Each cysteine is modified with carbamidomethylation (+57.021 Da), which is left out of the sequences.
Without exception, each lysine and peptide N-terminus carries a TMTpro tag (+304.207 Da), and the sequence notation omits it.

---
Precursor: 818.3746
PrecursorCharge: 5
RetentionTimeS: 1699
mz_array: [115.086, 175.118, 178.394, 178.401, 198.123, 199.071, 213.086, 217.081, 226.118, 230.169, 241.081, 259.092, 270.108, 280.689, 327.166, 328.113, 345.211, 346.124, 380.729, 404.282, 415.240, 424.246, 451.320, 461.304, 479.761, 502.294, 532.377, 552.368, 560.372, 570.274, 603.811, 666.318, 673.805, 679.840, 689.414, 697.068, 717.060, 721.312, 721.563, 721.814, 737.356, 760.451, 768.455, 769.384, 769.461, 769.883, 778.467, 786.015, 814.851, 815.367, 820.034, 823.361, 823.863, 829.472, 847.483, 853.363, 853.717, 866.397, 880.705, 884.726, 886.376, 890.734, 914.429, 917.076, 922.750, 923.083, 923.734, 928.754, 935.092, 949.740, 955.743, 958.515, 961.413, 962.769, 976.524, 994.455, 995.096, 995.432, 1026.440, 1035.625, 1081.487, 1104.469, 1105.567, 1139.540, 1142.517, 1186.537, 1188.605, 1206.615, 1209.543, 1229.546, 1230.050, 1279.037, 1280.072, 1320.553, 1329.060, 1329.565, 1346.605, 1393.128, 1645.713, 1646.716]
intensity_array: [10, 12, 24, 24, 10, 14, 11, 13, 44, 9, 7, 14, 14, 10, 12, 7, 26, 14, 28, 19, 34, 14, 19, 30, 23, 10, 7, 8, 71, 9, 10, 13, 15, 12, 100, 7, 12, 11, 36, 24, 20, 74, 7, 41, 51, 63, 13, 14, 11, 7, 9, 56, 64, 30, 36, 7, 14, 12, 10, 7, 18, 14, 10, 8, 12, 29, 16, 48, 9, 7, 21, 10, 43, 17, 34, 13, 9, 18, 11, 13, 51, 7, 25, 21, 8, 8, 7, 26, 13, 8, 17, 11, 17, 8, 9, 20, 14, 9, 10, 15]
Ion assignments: 175.12 y1 | 226.12 y3(2+) | 666.32 y5 | 737.36 y6 | 866.40 y7 | 994.46 y8 | 1081.49 y9 | 1209.54 y10 | 1346.61 y11 | 673.81 y11(2+) | 1645.71 y14 | 823.36 y14(2+) | 1104.47 y19(2+) | 1329.06 y24(2+) | 886.38 y24(3+) | 961.41 y26(3+) | 995.10 y27(3+) | 404.28 b1 | 461.30 b2 | 560.37 b3 | 689.41 b4 | 760.45 b5 | 847.48 b6 | 976.52 b7 | 1105.57 b8 | 1206.62 b9 | 814.85 y14-17(2+) | 1142.52 y21-98(2+) | 1229.55 y23-98(2+) | 1280.07 y24-98(2+) | 1320.55 y24-17(2+) | 829.47 b6-18 | 958.52 b7-18 | 1188.61 b9-18 | 532.38 a3 | 199.07 internal-SE-18 | 217.08 internal-SE | 241.08 internal-EE-18 | 259.09 internal-EE | 327.17 internal-TPQ | 328.11 internal-SEE-18 | 346.12 internal-SEE | 823.86 y14(2+) 13C | 995.43 y27(3+) 13C | 1230.05 y23-98(2+) 13C | 1329.57 y24(2+) 13C | 1646.72 y14 13C
What it could be:
1. VGVEASEETPQTSSSSARPGT[Phospho]PSDHQSQEASQFER | about even, 60%
2. VGVEASEETPQTSSSS[Phospho]ARPGTPSDHQSQEASQFER | less likely, 15%
3. VGVEASEETPQTSSS[Phospho]SARPGTPSDHQSQEASQFER | less likely, 15%
The site of the modification is ambiguous.
Protein: GRB10-interacting GYF protein 2 (GIGYF2, Q6Y7W6); Species: Homo sapiens

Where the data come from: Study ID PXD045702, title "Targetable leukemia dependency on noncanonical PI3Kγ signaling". The specimen is from Homo sapiens. Experimental condition: extract: phosphopeptide enrichment (Fe-NTA). For digestion, trypsin was used. Measured on Orbitrap Fusion Lumos (HCD).